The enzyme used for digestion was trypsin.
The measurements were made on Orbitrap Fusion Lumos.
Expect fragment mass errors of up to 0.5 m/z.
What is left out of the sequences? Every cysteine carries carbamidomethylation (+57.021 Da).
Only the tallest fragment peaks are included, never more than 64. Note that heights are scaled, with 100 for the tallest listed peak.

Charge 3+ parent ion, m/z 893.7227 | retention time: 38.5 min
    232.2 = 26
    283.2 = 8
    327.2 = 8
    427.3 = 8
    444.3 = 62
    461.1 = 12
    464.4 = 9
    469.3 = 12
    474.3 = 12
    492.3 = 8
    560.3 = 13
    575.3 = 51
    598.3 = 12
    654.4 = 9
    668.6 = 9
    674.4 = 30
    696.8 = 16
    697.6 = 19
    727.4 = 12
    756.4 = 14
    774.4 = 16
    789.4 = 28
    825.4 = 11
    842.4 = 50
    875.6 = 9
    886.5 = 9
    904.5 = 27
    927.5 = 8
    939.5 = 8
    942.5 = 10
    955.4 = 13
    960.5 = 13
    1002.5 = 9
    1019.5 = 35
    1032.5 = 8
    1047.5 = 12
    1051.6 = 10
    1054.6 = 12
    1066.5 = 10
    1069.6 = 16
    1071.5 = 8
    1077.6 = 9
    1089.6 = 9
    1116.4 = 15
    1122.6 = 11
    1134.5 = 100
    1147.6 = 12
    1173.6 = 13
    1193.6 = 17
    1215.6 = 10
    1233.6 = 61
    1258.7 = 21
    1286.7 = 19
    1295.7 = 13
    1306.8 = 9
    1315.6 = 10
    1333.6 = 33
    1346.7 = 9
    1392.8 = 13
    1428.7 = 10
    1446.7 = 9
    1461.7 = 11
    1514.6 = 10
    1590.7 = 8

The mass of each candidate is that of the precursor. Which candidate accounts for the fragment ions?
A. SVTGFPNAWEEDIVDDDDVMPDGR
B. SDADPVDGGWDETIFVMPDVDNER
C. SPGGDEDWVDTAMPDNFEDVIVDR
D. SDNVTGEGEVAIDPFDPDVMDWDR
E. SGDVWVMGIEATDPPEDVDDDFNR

A, namely SVTGFPNAWEEDIVDDDDVMPDGR. Totals of matched b and y ions: 18 for A, 1 for B, 0 for C, 4 for D and 0 for E.

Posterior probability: 0.99
Explained peaks: 232.2 (y2), 327.2 (b4-H2O), 427.3 (y4-NH3), 444.3 (y4), 464.4 (a5), 474.3 (b5-H2O), 492.3 (b5), 575.3 (y5), 674.4 (y6), 756.4 (b8-H2O), 774.4 (b8), 789.4 (y7), 886.5 (y8-H2O), 904.5 (y8), 942.5 (b9-H2O), 960.5 (b9), 1019.5 (y9), 1071.5 (b10-H2O), 1089.6 (b10), 1116.4 (y10-H2O), 1134.5 (y10), 1215.6 (b22-H2O²⁺ or y11-H2O), 1233.6 (y11), 1315.6 (b12-H2O), 1333.6 (b12), 1346.7 (y12), 1428.7 (b13-H2O), 1446.7 (b13), 1461.7 (y13), 1590.7 (y14)